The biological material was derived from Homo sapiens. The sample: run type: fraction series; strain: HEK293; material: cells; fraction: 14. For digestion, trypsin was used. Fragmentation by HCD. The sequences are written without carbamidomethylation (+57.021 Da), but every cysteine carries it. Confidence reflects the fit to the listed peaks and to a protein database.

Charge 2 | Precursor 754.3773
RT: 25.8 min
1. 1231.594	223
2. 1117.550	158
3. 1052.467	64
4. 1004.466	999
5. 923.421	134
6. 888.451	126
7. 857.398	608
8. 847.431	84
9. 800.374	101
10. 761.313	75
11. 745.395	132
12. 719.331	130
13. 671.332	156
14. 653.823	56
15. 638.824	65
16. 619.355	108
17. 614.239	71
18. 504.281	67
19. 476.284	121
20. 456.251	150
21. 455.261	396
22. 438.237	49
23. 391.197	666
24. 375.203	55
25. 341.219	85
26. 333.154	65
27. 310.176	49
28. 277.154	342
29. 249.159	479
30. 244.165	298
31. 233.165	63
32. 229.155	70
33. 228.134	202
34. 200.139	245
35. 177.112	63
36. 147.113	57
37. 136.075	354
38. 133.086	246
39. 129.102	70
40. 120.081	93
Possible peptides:
1. YLNIFGESQ[Deamidated]PNPK: 98%
Mods: deamidation on Q9
Elemental formula: C69H102N16O22
Share of listed intensity explained: 77%
Bonds covered: 9 of 12
Measured neutral mass: 1506.740 Da
Annotated peaks: y1+ = 147.113, y2+ = 244.165, y4+ = 455.261, y6+ = 671.332, y7+ = 800.374, y8+ = 857.398, y9+ = 1004.466, y10+ = 1117.550, y11+ = 1231.594, b2+ = 277.154, b3+ = 391.197, b4+ = 504.281, y1-H2O+ = 129.102, y4-NH3+ = 438.237, a2+ = 249.159, a4+ = 476.284, int LN-CO = 200.139, int LN = 228.134, int LNI = 341.219, int NIF = 375.203, imm. F = 120.081, imm. Y = 136.075